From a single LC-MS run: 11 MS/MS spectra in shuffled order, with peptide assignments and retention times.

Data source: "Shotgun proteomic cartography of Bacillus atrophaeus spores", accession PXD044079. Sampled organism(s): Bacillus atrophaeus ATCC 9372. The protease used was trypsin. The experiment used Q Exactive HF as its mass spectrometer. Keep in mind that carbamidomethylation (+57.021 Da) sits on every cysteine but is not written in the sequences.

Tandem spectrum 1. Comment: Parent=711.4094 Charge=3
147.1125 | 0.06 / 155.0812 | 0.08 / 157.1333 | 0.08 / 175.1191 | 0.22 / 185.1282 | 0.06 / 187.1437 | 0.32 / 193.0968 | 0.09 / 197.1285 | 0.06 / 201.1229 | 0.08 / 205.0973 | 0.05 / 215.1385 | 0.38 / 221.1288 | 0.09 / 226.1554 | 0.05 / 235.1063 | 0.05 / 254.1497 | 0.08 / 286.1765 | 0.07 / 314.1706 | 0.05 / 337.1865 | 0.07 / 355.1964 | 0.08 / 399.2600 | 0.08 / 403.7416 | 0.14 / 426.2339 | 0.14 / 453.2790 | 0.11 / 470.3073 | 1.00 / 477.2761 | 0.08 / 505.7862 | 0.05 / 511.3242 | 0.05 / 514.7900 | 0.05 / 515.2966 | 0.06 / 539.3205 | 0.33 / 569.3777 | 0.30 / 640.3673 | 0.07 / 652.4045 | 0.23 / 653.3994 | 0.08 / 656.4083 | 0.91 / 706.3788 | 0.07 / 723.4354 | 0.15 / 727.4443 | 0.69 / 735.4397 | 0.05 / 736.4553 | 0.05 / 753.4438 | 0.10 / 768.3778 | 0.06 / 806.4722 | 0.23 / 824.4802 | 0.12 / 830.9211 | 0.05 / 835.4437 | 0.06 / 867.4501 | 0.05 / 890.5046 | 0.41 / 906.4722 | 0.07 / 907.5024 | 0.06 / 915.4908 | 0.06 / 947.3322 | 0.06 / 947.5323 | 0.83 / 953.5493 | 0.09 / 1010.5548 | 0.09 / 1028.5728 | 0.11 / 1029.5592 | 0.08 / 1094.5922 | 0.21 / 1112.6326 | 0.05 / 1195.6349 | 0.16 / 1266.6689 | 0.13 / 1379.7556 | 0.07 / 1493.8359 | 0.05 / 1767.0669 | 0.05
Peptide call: ITPGVTALLATFGYASVPVVR (98%)
Fragment ions:
175.1191 y1
470.3073 y4
569.3777 y5
656.4083 y6
727.4443 y7
890.5046 y8
947.5323 y9
1094.5922 y10
1195.6349 y11
1266.6689 y12
1379.7556 y13
215.1385 b2
640.3673 b7
753.4438 b8
453.2790 y4-NH3
197.1285 b2-H2O
735.4397 b8-H2O
187.1437 a2
155.0812 int(PG)
157.1333 int(AL-CO)
185.1282 int(AL)
201.1229 int(VT)
205.0973 int(FG)
235.1063 int(YA)
254.1497 int(PGV)
286.1765 int(TAL)
355.1964 int(TPGV)
399.2600 int(TALL)
426.2339 int(PGVTA)
539.3205 int(PGVTAL)
Elution time: 121.6 minutes

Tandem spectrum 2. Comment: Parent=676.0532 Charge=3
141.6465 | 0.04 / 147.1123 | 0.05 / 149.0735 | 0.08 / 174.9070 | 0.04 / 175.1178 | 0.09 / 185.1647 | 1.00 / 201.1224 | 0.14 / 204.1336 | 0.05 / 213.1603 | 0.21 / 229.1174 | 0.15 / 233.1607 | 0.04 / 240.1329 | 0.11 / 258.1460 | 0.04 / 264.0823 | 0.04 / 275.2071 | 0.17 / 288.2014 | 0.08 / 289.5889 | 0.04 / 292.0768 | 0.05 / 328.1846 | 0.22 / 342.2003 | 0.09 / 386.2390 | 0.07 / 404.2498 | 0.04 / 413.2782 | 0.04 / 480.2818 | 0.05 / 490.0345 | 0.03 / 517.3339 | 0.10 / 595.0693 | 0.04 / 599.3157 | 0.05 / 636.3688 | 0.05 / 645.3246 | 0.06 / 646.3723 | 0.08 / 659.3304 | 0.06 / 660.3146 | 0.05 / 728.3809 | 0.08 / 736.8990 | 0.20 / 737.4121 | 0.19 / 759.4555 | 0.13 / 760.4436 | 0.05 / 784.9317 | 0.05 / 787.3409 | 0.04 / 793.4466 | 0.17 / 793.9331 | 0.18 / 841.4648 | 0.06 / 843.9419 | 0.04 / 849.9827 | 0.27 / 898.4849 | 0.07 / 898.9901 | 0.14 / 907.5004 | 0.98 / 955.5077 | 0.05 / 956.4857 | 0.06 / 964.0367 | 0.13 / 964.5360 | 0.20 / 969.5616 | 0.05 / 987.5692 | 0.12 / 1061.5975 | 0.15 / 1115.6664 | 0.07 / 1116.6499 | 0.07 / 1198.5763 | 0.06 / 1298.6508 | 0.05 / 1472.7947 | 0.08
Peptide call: VIDLINNEKEVLEIEKK (99%)
Fragment ions:
147.1123 y1
275.2071 y2
404.2498 y3
517.3339 y4
646.3723 y5
759.4555 y6
987.5692 y8
1115.6664 y9
1472.7947 y12
736.8990 y12++
793.4466 y13++
849.9827 y14++
907.5004 y15++
964.0367 y16++
213.1603 b2
328.1846 b3
386.2390 y3-H2O
969.5616 y8-H2O
728.3809 y12-NH3++
784.9317 y13-NH3++
841.4648 y14-NH3++
898.4849 y15-H2O++
898.9901 y15-NH3++
185.1647 a2
201.1224 int(ID-CO)
229.1174 int(ID)
240.1329 int(EK-H2O)
258.1460 int(EK)
342.2003 int(IDL)
964.5360 y16++ M+1
Elution time: 86.8 minutes

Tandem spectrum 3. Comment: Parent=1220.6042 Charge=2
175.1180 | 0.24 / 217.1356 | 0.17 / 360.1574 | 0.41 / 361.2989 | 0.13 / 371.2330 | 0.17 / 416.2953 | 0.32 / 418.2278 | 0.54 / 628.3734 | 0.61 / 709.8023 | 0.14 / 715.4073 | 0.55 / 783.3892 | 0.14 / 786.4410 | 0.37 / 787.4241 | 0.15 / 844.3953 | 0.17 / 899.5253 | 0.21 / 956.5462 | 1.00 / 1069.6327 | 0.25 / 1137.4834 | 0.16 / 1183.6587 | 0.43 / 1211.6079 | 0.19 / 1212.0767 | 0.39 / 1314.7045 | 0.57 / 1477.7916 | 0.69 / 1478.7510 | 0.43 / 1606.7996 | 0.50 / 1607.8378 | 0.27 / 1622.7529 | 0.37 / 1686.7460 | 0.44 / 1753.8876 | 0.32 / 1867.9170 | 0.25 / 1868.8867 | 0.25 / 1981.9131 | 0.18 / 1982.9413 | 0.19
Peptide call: MLDVNNFEYMNIGLASPDKIR (99%)
Fragment ions:
175.1180 y1
416.2953 y3
628.3734 y5
715.4073 y6
786.4410 y7
899.5253 y8
956.5462 y9
1069.6327 y10
1183.6587 y11
1314.7045 y12
1477.7916 y13
1606.7996 y14
1753.8876 y15
1867.9170 y16
360.1574 b3
217.1356 a2
1211.6079 prec-H2O++
1212.0767 prec-NH3++
Elution time: 110.9 minutes

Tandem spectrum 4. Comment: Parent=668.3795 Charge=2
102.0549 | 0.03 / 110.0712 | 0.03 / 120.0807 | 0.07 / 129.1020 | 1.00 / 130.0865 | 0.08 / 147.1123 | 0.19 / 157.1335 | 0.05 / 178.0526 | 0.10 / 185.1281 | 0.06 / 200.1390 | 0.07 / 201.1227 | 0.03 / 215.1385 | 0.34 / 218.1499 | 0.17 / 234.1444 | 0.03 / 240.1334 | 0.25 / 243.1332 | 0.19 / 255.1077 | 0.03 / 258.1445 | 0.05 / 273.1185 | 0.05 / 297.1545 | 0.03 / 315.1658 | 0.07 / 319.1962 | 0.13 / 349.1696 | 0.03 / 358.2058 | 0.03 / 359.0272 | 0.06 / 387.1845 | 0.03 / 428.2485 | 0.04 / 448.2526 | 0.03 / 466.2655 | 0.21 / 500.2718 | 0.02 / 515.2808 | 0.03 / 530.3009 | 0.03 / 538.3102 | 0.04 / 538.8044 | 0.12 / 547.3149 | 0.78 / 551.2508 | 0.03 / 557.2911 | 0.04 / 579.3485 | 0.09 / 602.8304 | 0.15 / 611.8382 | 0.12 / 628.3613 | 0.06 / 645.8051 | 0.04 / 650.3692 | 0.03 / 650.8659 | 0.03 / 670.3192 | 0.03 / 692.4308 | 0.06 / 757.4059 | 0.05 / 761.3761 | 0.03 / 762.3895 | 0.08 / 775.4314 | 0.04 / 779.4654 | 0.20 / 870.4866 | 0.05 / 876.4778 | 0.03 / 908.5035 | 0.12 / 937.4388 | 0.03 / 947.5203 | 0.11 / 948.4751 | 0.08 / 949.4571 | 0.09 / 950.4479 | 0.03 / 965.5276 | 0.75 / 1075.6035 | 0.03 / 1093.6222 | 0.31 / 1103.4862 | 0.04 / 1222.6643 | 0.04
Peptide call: IEKGESLIFTAK (99%)
Fragment ions:
147.1123 y1
218.1499 y2
319.1962 y3
466.2655 y4
579.3485 y5
692.4308 y6
779.4654 y7
908.5035 y8
965.5276 y9
1093.6222 y10
547.3149 y10++
1222.6643 y11
611.8382 y11++
243.1332 b2
428.2485 b4
557.2911 b5
757.4059 b7
870.4866 b8
129.1020 y1-H2O
130.0865 y1-NH3
200.1390 y2-H2O
201.1227 y2-NH3
448.2526 y4-H2O
947.5203 y9-H2O
1075.6035 y10-H2O
538.3102 y10-H2O++
538.8044 y10-NH3++
602.8304 y11-H2O++
215.1385 a2
240.1334 int(EK-H2O)
258.1445 int(EK)
297.1545 int(EKG-H2O)
315.1658 int(EKG)
387.1845 int(GESL)
102.0549 immonium E
120.0807 immonium F
Elution time: 59.9 minutes

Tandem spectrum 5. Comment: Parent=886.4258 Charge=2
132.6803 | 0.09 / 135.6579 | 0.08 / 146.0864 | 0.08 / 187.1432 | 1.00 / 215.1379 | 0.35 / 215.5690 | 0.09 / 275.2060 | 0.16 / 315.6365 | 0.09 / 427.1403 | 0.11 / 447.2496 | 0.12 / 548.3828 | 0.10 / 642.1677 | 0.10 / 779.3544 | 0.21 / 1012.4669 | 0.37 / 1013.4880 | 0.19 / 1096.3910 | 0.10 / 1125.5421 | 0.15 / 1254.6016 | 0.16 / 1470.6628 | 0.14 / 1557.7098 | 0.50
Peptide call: TISTDELYECLGDKK (99%)
Fragment ions:
275.2060 y2
447.2496 y4
1012.4669 y8
1125.5421 y9
1254.6016 y10
1470.6628 y12
1557.7098 y13
779.3544 y13++
215.1379 b2
187.1432 a2
Elution time: 80.0 minutes

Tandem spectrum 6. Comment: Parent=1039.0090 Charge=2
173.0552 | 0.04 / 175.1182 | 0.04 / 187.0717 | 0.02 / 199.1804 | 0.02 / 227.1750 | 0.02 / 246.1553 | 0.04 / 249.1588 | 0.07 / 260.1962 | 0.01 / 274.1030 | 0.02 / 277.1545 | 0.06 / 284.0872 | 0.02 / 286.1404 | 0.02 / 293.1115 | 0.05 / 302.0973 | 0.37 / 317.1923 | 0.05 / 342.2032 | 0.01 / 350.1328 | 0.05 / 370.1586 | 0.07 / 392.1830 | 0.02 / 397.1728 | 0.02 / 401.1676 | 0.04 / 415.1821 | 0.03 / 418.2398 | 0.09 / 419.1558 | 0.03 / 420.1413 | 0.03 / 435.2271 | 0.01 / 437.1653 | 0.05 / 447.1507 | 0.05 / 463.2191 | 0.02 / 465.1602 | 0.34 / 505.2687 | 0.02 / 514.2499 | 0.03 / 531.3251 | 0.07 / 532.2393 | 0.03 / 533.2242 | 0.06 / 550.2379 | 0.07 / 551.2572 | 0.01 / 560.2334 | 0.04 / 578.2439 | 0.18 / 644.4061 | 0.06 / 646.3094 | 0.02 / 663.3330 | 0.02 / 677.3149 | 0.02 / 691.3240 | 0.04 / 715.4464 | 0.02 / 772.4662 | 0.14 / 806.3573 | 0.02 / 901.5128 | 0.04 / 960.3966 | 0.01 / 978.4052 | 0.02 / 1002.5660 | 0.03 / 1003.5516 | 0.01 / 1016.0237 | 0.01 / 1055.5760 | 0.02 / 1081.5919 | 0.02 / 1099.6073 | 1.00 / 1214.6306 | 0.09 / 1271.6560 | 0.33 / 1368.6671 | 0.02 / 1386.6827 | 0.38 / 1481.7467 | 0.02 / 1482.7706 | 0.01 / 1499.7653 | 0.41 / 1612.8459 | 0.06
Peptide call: DGEYILDGDPTEGALLTAAR (99%)
Fragment ions:
175.1182 y1
246.1553 y2
317.1923 y3
418.2398 y4
531.3251 y5
644.4061 y6
715.4464 y7
772.4662 y8
901.5128 y9
1099.6073 y11
1214.6306 y12
1271.6560 y13
1386.6827 y14
1499.7653 y15
1612.8459 y16
173.0552 b2
302.0973 b3
465.1602 b4
578.2439 b5
691.3240 b6
806.3573 b7
978.4052 b9
1081.5919 y11-H2O
1368.6671 y14-H2O
1481.7467 y15-H2O
284.0872 b3-H2O
447.1507 b4-H2O
560.2334 b5-H2O
960.3966 b9-H2O
274.1030 a3
437.1653 a4
663.3330 a6
187.0717 int(GE)
199.1804 int(IL-CO)
227.1750 int(IL)
249.1588 int(YI-CO)
277.1545 int(YI)
286.1404 int(LDG)
293.1115 int(EY)
342.2032 int(ILD)
350.1328 int(GEY)
401.1676 int(LDGD)
463.2191 int(GEYI)
Elution time: 113.3 minutes

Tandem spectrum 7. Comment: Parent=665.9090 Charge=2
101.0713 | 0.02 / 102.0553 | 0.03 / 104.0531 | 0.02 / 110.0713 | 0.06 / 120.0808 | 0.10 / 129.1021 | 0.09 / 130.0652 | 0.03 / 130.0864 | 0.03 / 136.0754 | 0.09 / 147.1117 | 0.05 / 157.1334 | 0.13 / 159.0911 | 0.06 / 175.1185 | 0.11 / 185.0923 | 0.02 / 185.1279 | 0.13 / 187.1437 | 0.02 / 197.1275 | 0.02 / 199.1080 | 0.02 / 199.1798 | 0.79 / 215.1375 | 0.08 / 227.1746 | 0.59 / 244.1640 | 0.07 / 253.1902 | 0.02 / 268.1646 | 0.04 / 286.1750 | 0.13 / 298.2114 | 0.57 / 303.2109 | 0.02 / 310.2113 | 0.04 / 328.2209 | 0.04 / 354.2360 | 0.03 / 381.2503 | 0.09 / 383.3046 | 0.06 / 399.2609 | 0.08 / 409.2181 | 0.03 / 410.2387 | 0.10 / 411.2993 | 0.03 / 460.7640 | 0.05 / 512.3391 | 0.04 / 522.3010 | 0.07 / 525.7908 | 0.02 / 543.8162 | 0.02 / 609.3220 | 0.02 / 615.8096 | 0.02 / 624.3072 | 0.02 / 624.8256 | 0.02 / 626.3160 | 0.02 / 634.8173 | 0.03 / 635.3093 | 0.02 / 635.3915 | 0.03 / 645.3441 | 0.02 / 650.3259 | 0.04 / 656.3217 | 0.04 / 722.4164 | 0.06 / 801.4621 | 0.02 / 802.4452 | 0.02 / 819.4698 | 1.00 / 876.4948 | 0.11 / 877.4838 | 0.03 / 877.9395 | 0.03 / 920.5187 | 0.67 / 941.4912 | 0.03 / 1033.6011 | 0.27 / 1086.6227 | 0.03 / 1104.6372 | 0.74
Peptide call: LIAITPSIIAYR (99%)
Fragment ions:
175.1185 y1
409.2181 y3
522.3010 y4
635.3915 y5
722.4164 y6
819.4698 y7
410.2387 y7++
920.5187 y8
460.7640 y8++
1033.6011 y9
1104.6372 y10
227.1746 b2
298.2114 b3
411.2993 b4
512.3391 b5
801.4621 y7-H2O
802.4452 y7-NH3
1086.6227 y10-H2O
543.8162 y10-H2O++
199.1798 a2
157.1334 int(IA-CO)
185.0923 int(PS)
185.1279 int(IA)
187.1437 int(IT-CO)
197.1275 int(IT-H2O)
199.1080 int(TP)
215.1375 int(IT)
268.1646 int(AIT-H2O)
286.1750 int(AIT)
399.2609 int(IAIT)
136.0754 immonium Y
Elution time: 108.7 minutes

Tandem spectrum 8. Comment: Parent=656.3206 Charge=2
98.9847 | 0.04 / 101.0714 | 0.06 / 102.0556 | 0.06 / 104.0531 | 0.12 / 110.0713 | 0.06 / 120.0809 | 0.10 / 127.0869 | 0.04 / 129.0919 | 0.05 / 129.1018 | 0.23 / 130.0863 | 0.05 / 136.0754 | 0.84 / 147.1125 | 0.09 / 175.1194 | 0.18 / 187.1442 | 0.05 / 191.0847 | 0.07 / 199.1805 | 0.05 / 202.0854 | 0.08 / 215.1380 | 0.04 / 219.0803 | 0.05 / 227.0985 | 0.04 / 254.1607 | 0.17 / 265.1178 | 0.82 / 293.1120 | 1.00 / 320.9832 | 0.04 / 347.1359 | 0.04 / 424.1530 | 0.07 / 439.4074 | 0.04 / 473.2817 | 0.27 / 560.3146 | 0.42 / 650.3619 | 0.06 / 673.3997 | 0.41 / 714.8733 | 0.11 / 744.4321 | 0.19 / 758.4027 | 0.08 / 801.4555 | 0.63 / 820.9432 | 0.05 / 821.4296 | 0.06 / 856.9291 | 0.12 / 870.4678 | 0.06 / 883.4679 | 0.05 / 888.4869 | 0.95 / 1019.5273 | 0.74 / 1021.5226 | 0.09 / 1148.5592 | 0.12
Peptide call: YEMSGALSGLQR (99%)
Fragment ions:
175.1194 y1
473.2817 y4
560.3146 y5
673.3997 y6
744.4321 y7
801.4555 y8
888.4869 y9
1019.5273 y10
1148.5592 y11
293.1120 b2
424.1530 b3
265.1178 a2
191.0847 int(MS-CO)
219.0803 int(MS)
347.1359 int(MSGA)
101.0714 immonium Q
102.0556 immonium E
104.0531 immonium M
136.0754 immonium Y
Elution time: 78.2 minutes

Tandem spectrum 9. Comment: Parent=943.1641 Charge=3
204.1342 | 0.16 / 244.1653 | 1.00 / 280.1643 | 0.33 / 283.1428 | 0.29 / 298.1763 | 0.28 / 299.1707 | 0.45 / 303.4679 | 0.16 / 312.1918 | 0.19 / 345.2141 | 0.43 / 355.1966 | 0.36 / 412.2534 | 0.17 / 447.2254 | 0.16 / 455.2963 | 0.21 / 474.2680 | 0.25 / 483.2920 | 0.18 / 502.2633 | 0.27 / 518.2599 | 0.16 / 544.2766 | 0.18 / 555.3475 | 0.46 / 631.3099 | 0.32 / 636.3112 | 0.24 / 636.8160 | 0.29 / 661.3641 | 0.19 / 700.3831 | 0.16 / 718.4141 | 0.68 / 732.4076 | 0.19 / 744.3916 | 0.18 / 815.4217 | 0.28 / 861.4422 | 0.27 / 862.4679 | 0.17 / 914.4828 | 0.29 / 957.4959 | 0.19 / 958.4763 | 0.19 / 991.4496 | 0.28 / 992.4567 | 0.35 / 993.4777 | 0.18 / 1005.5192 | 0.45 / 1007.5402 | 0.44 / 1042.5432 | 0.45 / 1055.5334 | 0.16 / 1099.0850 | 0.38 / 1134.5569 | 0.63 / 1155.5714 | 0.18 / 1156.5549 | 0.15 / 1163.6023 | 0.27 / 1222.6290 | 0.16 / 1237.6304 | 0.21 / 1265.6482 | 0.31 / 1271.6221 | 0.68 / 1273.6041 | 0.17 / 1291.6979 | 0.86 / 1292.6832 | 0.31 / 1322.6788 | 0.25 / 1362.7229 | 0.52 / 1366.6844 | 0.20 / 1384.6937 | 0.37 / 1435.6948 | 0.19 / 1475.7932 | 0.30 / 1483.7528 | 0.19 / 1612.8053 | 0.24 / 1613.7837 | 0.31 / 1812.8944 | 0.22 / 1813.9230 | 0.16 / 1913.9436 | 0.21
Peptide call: SPLGFELAVTSIEVIHEATDYPITPK (99%)
Fragment ions:
244.1653 y2
345.2141 y3
555.3475 y5
718.4141 y6
1005.5192 y9
1134.5569 y10
1271.6221 y11
636.3112 y11++
1384.6937 y12
1483.7528 y13
1612.8053 y14
1812.8944 y16
1913.9436 y17
957.4959 y17++
1042.5432 y19++
1099.0850 y20++
1163.6023 y21++
1265.6482 y23++
298.1763 b3
355.1966 b4
502.2633 b5
631.3099 b6
744.3916 b7
815.4217 b8
914.4828 b9
1055.5334 b20++
1292.6832 b24++
1366.6844 y12-H2O
280.1643 b3-H2O
474.2680 a5
312.1918 int(PIT)
544.2766 int(PLGFE)
636.8160 y11++ M+1
Elution time: 122.5 minutes

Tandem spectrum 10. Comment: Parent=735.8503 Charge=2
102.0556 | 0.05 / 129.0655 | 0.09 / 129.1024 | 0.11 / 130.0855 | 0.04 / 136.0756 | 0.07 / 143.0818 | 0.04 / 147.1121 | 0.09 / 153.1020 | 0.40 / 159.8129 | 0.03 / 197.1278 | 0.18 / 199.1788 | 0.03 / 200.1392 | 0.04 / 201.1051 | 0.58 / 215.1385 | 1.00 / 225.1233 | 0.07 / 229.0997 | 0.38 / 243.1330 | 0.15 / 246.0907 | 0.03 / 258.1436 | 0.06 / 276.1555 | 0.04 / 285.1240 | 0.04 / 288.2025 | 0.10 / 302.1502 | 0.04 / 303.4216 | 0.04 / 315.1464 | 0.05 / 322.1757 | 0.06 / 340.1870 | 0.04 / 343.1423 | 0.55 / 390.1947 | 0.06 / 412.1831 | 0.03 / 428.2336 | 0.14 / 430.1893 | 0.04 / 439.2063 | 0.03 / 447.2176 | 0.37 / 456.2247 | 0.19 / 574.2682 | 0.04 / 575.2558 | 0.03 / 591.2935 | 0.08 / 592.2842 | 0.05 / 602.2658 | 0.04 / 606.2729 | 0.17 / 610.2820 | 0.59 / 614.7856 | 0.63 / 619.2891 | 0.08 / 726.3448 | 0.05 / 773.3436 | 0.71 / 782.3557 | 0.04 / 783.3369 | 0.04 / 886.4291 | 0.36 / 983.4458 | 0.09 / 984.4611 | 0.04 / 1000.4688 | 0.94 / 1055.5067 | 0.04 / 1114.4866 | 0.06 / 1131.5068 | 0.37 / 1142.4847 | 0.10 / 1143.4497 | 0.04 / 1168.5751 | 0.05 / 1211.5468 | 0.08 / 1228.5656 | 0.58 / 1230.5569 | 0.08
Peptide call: EIPMNLYYGNEK (99%)
Fragment ions:
147.1121 y1
276.1555 y2
390.1947 y3
447.2176 y4
610.2820 y5
773.3436 y6
886.4291 y7
1000.4688 y8
1131.5068 y9
1228.5656 y10
614.7856 y10++
243.1330 b2
340.1870 b3
129.1024 y1-H2O
130.0855 y1-NH3
258.1436 y2-H2O
430.1893 y4-NH3
983.4458 y8-NH3
1114.4866 y9-NH3
1211.5468 y10-NH3
606.2729 y10-NH3++
225.1233 b2-H2O
322.1757 b3-H2O
102.0556 a1
215.1385 a2
201.1051 int(PM-CO)
229.0997 int(PM)
246.0907 int(MN)
343.1423 int(PMN)
456.2247 int(IPMN)
619.2891 int(PMNLY)
782.3557 int(PMNLYY)
136.0756 immonium Y
Elution time: 87.1 minutes

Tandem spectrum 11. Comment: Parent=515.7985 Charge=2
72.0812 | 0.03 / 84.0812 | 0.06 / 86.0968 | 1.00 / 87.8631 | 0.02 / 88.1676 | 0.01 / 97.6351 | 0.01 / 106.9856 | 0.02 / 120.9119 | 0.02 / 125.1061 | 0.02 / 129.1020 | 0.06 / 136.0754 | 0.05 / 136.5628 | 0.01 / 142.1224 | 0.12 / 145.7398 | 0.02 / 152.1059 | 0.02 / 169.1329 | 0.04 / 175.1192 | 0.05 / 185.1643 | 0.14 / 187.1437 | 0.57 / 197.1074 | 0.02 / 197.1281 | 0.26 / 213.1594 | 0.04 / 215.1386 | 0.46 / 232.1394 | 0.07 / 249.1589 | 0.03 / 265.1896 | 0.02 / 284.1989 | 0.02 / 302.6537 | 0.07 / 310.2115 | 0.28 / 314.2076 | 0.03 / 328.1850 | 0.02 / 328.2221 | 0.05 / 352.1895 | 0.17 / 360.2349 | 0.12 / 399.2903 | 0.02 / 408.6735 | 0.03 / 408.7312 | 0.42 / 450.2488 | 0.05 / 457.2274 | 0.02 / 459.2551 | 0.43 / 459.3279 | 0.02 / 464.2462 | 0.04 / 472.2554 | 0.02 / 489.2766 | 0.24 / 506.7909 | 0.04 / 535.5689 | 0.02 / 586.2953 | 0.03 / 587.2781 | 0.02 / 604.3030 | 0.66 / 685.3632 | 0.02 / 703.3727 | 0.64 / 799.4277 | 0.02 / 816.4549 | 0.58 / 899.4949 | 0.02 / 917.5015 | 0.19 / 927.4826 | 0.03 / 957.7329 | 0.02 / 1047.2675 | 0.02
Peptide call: ITLVDEKGR (99%)
Fragment ions:
175.1192 y1
232.1394 y2
360.2349 y3
489.2766 y4
604.3030 y5
302.6537 y5++
703.3727 y6
352.1895 y6++
816.4549 y7
408.7312 y7++
917.5015 y8
459.2551 y8++
215.1386 b2
328.2221 b3
586.2953 y5-H2O
587.2781 y5-NH3
685.3632 y6-H2O
799.4277 y7-NH3
899.4949 y8-H2O
450.2488 y8-H2O++
197.1281 b2-H2O
310.2115 b3-H2O
187.1437 a2
506.7909 prec-H2O++
185.1643 int(LV-CO)
213.1594 int(LV)
314.2076 int(TLV)
328.1850 int(LVD)
457.2274 int(LVDE)
72.0812 immonium V
84.0812 immonium K-NH3
86.0968 immonium L/I
Elution time: 34.2 minutes